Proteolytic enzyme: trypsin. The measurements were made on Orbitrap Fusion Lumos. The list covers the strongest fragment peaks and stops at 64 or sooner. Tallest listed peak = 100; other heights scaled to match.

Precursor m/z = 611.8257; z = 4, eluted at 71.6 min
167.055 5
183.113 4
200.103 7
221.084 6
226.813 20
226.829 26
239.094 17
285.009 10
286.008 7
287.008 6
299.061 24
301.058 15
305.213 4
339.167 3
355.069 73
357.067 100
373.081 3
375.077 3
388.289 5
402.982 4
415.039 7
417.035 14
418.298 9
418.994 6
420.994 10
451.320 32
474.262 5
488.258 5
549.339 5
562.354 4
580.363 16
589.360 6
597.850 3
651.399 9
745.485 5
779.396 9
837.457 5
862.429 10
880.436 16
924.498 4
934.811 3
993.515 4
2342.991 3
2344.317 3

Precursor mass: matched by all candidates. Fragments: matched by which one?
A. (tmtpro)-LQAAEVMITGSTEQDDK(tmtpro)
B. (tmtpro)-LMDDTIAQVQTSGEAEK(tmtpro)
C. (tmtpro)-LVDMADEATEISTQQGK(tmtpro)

B, namely (tmtpro)-LMDDTIAQVQTSGEAEK(tmtpro). Matches among the b and y ions: 2 for A, 10 for B and 2 for C.

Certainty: 99%
Fragment ions: y1+ = 451.32; b5+ = 880.44; y2+ = 580.36; b5-H2O+ = 862.43; b4+ = 779.40; y3+ = 651.40; b1+ = 418.30; b2+ = 549.34; y5+ = 837.46; y6+ = 924.50; cleaved tag = 305.21; y2-H2O+ = 562.35; b6+ = 993.52